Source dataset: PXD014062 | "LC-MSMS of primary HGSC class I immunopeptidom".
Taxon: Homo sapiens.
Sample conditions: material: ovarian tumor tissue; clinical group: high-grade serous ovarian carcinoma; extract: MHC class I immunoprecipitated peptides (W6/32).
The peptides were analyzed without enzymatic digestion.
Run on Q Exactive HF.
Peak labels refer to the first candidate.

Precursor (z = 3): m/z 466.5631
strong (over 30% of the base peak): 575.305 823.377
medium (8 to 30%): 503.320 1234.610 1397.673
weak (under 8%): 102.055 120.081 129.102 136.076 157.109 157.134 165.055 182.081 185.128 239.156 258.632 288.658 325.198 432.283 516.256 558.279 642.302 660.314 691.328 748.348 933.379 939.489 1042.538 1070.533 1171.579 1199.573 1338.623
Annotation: 182.081: y(1) +Y; 823.377: y(7); 157.109: b(2)^2 +RR; 575.305: b(4) +FD; 558.279: b(4)-NH3; 939.489: b(8)-NH3; 1070.533: b(9)-NH3; 1199.573: b(10)-NH3; 432.283: a(3); 1397.673: precursor; 325.198: internal PAR; 516.256: internal RFDP; 642.302: internal PARGME; 102.055: imm(E); 120.081: imm(F); 136.076: imm(Y)
Proposed sequence: RRFDPARGMEY - highly likely
Intensity explained: 76% | Bonds covered: 3 of 10 | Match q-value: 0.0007 | Precursor neutral mass: 1396.667 Da | Order taken from the database: F3-D4, P5-E10